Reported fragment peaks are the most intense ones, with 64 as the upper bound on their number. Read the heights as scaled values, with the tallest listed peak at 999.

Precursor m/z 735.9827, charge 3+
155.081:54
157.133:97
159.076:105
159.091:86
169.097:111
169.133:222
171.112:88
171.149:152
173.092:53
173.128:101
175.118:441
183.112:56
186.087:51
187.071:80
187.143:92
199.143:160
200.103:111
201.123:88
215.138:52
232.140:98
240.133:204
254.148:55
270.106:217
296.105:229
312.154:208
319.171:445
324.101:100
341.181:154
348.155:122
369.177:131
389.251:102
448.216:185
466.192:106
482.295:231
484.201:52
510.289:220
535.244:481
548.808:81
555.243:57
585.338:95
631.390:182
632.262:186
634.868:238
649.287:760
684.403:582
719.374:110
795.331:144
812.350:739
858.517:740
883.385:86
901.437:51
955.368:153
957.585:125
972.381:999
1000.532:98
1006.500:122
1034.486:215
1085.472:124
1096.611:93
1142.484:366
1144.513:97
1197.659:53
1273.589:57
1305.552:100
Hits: {"DGPVDAGTSTYGIC[+57.0215]YNSE[+57.0215]SR": 0.30}
Observed mass: 2204.926 Da
Peak annotations:
- 175.12: y1
- 448.22: y3
- 535.24: y4
- 649.29: y5
- 812.35: y6
- 972.38: y7
- 1085.47: y8
- 1142.48: y9
- 1305.55: y10
- 270.11: b3
- 369.18: b4
- 484.20: b5
- 555.24: b6
- 632.26: y5-NH3
- 795.33: y6-NH3
- 955.37: y7-NH3
- 466.19: b5-H2O
- 883.39: b10-H2O
- 341.18: a4
- 155.08: internal-GP
- 159.08: internal-GT
- 171.11: internal-GI
- 187.07: internal-DA
- 254.15: internal-GPV
- 296.11: internal-C[+57.0215]Y-CO
- 312.15: internal-PVD
- 324.10: internal-C[+57.0215]Y

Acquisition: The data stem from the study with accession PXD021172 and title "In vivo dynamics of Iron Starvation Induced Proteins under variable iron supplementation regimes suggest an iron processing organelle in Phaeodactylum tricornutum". Source species: Phaeodactylum tricornutum. Sample details: material: cells. Digestion of the proteins employed trypsin. Data acquired on Q Exactive Plus.